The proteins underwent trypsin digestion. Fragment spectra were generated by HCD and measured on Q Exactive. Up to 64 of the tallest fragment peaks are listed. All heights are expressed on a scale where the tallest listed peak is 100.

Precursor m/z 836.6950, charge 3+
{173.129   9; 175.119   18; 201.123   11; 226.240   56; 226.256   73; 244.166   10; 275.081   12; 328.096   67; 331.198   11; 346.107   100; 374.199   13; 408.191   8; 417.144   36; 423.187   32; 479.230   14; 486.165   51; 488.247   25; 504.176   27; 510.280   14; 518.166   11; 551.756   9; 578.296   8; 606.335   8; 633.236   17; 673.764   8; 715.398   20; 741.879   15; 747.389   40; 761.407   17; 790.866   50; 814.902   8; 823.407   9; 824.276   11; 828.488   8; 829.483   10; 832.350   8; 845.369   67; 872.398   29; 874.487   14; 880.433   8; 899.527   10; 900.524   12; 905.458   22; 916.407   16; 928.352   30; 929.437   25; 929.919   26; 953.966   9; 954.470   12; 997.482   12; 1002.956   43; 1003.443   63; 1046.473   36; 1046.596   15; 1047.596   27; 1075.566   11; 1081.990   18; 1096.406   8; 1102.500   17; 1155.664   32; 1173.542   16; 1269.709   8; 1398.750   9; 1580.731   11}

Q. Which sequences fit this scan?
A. [Gln->pyro-Glu]-QSM[Oxidation]ASFNYPFYAVSAPAS[Phospho]PTHR
Estimated probability: 0.99

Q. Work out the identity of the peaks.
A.
175.119 y1
328.096 b3-H2O
346.107 b3
374.199 y7-H3PO4++
408.191 internal YPF
417.144 b4
423.187 y7++
479.230 internal PFYA
486.165 b5-H2O
504.176 b5
510.280 y4
551.756 y10++
578.296 internal PFYAV
633.236 b6-H2O
741.879 y14-H3PO4++
747.389 y7-H3PO4
790.866 y14++
823.407 y15-H3PO4++
845.369 y7
872.398 y15++
880.433 y16-H3PO4++
905.458 y9-H3PO4
916.407 y8
928.352 b8
953.966 y17-H3PO4++
954.470 y17-H3PO4++ isotope
997.482 y18-H3PO4++
1002.956 y17++
1003.443 y9
1046.473 y18++
1075.566 y11-H3PO4
1081.990 y19++
1102.500 y10
1173.542 y11
1580.731 y14